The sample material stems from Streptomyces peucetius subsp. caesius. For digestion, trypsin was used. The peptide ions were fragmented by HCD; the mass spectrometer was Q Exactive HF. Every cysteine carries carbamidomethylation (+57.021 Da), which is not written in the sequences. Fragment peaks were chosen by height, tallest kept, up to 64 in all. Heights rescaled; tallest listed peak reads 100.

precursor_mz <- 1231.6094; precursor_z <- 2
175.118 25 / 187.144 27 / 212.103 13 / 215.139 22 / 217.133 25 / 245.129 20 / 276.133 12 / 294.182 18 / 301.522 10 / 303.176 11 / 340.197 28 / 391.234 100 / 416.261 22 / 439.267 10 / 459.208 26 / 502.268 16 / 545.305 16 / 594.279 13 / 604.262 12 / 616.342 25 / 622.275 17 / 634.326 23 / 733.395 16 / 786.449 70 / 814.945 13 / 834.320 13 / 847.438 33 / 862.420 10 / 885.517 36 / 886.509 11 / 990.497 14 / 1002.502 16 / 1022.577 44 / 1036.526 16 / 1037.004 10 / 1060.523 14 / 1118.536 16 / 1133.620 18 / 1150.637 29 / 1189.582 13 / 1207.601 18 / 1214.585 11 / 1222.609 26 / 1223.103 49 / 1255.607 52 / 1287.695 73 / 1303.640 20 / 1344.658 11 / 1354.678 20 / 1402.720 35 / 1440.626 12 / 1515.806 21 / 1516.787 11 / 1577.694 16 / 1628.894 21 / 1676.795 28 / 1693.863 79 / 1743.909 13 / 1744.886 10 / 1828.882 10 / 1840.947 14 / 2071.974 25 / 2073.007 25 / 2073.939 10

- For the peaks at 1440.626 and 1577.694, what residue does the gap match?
  The residue mass of histidine (H) is 137.059, which matches the gap of 137.068.

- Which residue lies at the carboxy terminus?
  R = arginine.

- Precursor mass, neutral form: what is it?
  Result 2461.204 Da; calc: (m/z − 1.00728) × 2.

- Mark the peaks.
  175.118 y1; 303.176 y2; 416.261 y3; 545.305 y4; 616.342 y5; 786.449 y7; 885.517 y8; 1022.577 y9; 1150.637 y10; 1287.695 y11; 1402.720 y12; 1515.806 y13; 1628.894 y14; 814.945 y14++; 1743.909 y15; 1036.526 y18++; 276.133 b2; 834.320 b7; 1440.626 b12; 1577.694 b13; 1676.795 b14; 1133.620 y10-NH3; 1828.882 b16-H2O; 1222.609 precursor-H2O++; 1223.103 precursor-NH3++

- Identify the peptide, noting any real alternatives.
  FQDEQADLLDHQHVGLAEIQR, probability 0.99

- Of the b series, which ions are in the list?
  b2, b7, b12, b13 and b14.

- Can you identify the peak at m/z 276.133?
  m/z 276.133 represents b2, namely the first 2 residues (FQ), charge 1+.

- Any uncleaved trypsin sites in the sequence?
  No, none.

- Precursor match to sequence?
  Computed m/z 1231.6066, giving +2.3 ppm error.